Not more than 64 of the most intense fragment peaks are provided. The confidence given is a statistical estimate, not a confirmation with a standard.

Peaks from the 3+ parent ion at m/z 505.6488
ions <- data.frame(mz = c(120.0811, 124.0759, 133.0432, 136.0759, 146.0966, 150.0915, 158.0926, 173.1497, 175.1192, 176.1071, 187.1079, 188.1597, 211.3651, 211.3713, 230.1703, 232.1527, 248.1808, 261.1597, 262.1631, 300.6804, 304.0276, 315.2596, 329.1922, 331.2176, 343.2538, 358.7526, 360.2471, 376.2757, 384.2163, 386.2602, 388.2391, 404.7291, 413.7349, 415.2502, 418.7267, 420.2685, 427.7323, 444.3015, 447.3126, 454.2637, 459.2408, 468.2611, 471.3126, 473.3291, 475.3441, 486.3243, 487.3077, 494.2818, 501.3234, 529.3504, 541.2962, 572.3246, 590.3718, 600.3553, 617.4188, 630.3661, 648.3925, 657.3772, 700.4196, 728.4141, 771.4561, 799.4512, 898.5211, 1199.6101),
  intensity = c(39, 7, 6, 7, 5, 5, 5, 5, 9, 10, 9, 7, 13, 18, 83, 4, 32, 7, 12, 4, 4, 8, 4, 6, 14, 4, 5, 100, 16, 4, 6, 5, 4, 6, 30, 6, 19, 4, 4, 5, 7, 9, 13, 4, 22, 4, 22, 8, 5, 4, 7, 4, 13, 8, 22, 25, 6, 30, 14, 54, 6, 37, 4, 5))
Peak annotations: 376.2757 y1; 617.4188 y3; 343.2538 b1; 471.3126 b2; 600.3553 b3; 657.3772 b4; 728.4141 b5; 799.4512 b6; 898.5211 b7; 486.3243 y2-H2O; 487.3077 y2-NH3; 315.2596 a1; 700.4196 a5; 771.4561 a6; 230.1703 intact tag
Candidate: [TMT6plex]-IQEGAAVLQK[TMT6plex]
Confidence: 99%
Chemical formula: C62[13C]8H121N15[15N]2O19 | Precursor mass error: +0.8 ppm | Explained intensity: 48% | Backbone bonds with an ion: 8 of 9 | Source protein: ADP-ribosylation factor 4 (Arf4, P61750) | Taxon: Mus musculus | Precursor neutral mass: 1513.925 Da

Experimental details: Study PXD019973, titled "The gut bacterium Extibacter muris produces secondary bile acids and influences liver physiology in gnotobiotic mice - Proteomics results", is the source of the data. Sample from Mus musculus. The sample: material: liver. Protease for the digest: trypsin. Data were collected on Q Exactive HF.